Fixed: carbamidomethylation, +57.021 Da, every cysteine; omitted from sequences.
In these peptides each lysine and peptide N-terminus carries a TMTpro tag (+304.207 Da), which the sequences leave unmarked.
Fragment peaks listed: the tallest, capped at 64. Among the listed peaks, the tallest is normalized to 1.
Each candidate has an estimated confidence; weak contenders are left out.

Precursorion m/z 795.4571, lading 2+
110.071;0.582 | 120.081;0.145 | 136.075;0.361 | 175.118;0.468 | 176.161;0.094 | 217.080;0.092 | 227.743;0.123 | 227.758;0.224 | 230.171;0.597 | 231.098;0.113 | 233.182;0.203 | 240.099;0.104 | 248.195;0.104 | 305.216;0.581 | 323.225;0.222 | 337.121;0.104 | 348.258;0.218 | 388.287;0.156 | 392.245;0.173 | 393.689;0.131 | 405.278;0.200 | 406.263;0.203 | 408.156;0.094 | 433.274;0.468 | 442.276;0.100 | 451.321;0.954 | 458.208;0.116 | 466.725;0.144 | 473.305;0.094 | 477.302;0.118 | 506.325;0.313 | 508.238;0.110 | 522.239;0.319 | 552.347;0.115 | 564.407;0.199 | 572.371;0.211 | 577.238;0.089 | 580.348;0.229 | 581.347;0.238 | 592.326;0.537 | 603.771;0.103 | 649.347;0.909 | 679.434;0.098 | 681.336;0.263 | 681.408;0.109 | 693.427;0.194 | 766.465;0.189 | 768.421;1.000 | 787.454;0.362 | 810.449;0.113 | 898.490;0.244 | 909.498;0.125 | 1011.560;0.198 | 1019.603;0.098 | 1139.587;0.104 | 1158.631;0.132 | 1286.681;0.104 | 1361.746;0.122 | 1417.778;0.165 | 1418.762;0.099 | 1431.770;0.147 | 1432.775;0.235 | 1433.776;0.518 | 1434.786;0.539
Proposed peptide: QFLSETEK
Estimated confidence: 99%
Not ruled out: none close
Calculated mass: 1588.8958 Da
Backbone bonds with an ion: 6 of 7
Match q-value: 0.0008
From protein: Ubiquitin carboxyl-terminal hydrolase isozyme L1 (UCHL1, P09936)
Taxon: Homo sapiens
Measured neutral mass: 1588.900 Da
Order not shown by the fragments: T6-E7
Fragment assignments: immonium F 120.081, intact tag 305.216, a1 405.278, b1 433.274, y1 451.321, a2 552.347, b2 580.348, y3 681.408, b3 693.427, y4 810.449, b5 909.498, b7 1139.587

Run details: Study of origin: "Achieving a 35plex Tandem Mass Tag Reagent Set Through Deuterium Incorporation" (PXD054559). Origin (species): Homo sapiens. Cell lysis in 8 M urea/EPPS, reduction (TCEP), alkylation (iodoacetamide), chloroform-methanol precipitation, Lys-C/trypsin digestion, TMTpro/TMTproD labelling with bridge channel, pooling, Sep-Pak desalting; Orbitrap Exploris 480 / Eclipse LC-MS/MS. Sample conditions: material: cells. The protease used was trypsin. Acquired with HCD fragmentation.